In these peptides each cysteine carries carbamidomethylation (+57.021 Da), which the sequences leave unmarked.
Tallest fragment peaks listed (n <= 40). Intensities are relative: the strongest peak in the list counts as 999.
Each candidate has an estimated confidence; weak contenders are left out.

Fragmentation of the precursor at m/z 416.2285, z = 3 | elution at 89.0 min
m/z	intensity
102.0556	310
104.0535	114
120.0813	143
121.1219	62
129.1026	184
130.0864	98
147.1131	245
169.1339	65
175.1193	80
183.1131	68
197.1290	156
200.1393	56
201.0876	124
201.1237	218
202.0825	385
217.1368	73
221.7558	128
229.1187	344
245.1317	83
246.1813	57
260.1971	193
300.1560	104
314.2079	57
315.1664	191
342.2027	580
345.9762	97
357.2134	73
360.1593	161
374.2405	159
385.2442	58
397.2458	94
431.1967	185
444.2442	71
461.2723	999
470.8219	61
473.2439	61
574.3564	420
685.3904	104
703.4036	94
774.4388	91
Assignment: LDLMAEISNLK
Certainty: firm, 99%
Also possible: none
Chemical formula: C54H95N13O18S | Calculated mass: 1245.6639 Da | Intensity explained: 82% | Bond coverage: 9 of 10 | Protein match: Liprin-beta-1 (PPFIBP1, Q86W92) | Position in protein: 170-180 | Neutral mass: 1245.664 Da
Marked peaks: y4 = 461.2723, b3 = 342.2027, y5 = 574.3564, int(SN) = 202.0825, b2 = 229.1187, Imm-E = 102.0556, y1 = 147.1131, a2 = 201.1237, y2 = 260.1971, int(ISN) = 315.1664, int(DLMA) = 431.1967, y1-H2O = 129.1026, int(DLM) = 360.1593, y3 = 374.2405, int(AE) = 201.0876, Imm-M = 104.0535, y6-H2O = 685.3904, y1-NH3 = 130.0864, y6 = 703.4036, y7 = 774.4388, int(LM) = 245.1317, y3-NH3 = 357.2134, int(LM-CO) = 217.1368, y4-NH3 = 444.2442, b4 = 473.2439, a3 = 314.2079

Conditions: The biological material was derived from Homo sapiens. Conditions of this sample: material: kidney tissue; method: LC-MS/MS, Q Exactive HF. The proteins underwent trypsin digestion. Spectra were acquired by HCD fragmentation.